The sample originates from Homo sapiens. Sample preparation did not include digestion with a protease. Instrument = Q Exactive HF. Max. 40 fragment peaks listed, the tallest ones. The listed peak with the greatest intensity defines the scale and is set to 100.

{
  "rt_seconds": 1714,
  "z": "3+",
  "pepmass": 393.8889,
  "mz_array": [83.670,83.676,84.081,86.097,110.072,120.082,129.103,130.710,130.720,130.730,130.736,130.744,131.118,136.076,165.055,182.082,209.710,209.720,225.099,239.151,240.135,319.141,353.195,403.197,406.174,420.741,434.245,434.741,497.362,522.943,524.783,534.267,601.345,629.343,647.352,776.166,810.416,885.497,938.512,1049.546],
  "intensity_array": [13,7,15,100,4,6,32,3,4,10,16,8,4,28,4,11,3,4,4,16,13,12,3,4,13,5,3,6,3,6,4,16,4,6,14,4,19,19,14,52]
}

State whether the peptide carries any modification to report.
No, nothing to report.

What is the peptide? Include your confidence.
IQKYIKSHY
Certainty: 99%
Other contenders: nothing close

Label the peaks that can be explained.
imm(K-NH3) 84.081 | imm(L/I) 86.097 | imm(H) 110.072 | imm(Y) 136.076 | y1 182.082 | SH internal 225.099 | y2 319.141 | KSH internal 353.195 | y3 406.174 | y8-H2O 2+ 524.783 | y4 534.267 | y5-H2O 629.343 | y5 647.352 | y6 810.416 | y7 938.512 | y8-NH3 1049.546